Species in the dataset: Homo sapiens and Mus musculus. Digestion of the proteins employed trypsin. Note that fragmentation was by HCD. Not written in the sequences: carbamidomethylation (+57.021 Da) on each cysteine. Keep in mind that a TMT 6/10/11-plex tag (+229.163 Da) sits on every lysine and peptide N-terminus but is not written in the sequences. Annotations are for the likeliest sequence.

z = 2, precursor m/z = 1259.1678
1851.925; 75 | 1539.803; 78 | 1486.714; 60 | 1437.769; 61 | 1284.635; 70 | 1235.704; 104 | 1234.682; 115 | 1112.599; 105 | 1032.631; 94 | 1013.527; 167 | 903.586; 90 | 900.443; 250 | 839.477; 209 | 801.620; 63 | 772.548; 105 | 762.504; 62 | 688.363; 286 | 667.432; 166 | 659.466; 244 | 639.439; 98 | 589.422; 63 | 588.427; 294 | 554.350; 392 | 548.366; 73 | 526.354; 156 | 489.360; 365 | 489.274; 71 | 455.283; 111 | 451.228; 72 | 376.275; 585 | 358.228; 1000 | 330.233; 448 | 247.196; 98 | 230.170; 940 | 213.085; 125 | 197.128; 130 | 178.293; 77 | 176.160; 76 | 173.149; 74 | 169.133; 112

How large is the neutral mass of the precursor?
In daltons, 2516.321, from (m/z − 1.00728) × 2.

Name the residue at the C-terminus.
Lysine [K].

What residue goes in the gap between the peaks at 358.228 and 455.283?
For a gap of 97.055, the match is proline (P), with residue mass 97.053.

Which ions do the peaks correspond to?
y1 = 376.275; y2 = 489.360; y3 = 588.427; y4 = 659.466; y5 = 772.548; y6 = 903.586; y7 = 1032.631; y9 = 1234.682; b1 = 358.228; b2 = 455.283; b3 = 554.350; b4 = 667.432; b6 = 839.477; a1 = 330.233; a3 = 526.354; a4 = 639.439; int. PV-CO = 169.133; int. PV = 197.128; intact tag = 230.170

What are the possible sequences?
QPVIGDQNSDSDEMLAVLK
Estimated confidence: 0.99
Probably mixed in: VCAQPDLVNETVTGLPDGAAPTGTEYETLTAK (3+), giving b4 = 688.363; b6 = 900.443; b7 = 1013.527; b8 = 1112.599; y12 = 1539.803